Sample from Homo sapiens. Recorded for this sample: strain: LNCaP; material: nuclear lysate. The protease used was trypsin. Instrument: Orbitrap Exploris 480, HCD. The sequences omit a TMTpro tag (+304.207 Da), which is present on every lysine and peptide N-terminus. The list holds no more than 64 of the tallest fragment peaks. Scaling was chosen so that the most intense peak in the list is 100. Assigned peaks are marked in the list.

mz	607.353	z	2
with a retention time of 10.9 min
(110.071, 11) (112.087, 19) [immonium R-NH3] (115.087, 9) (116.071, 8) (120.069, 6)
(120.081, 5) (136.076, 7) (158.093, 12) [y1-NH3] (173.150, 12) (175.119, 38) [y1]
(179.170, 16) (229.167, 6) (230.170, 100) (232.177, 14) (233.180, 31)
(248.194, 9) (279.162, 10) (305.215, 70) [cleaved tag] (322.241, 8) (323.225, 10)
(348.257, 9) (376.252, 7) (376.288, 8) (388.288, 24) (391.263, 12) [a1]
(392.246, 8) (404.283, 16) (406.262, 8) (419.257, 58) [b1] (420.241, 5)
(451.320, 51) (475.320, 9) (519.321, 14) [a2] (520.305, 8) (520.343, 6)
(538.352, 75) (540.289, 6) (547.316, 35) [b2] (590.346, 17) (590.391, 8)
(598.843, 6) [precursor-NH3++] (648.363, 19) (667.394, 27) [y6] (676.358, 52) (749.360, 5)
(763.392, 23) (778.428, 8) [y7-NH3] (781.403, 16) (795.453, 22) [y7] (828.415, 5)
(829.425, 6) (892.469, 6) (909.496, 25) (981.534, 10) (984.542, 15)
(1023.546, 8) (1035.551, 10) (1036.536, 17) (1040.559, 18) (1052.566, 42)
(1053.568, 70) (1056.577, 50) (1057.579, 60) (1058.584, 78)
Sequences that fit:
1. NQQGPPLR (90%)
Modified residues: only the fixed ones; Intensity explained: 23%; Source protein: Angiomotin-like protein 2 (AMOTL2, Q9Y2J4); Location: 190-197; Protein's organism: Homo sapiens